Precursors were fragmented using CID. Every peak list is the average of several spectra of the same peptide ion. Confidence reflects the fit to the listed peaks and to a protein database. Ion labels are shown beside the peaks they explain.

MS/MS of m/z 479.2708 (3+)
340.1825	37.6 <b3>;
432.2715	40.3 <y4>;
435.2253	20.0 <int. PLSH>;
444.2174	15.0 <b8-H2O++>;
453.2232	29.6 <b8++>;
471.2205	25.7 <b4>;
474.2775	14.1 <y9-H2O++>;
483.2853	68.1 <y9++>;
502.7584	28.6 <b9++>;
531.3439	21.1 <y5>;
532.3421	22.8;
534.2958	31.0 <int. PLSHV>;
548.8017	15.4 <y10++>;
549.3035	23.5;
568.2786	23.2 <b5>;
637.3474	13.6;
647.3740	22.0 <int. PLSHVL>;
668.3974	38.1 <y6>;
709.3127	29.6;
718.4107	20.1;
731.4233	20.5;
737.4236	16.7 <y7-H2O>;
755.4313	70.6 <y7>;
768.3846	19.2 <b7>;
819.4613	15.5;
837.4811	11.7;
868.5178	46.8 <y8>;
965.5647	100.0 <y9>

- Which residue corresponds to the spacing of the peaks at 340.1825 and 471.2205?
  Measured gap 131.0380 versus residue mass 131.0405: a match to methionine (M).

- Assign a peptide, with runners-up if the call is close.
  PELMPLSHVLATK [99%]

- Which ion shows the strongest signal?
  You are looking at y9 at m/z 965.5647, which corresponds to the last 9 residues (PLSHVLATK), charge 1+.

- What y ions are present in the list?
  y4, y5, y6, y7, y8, y9 and y10.

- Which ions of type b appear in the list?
  b3, b4, b5, b7, b8 and b9.

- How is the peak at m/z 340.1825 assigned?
  m/z 340.1825 is due to b3, that is, the first 3 residues (PEL), charge 1+.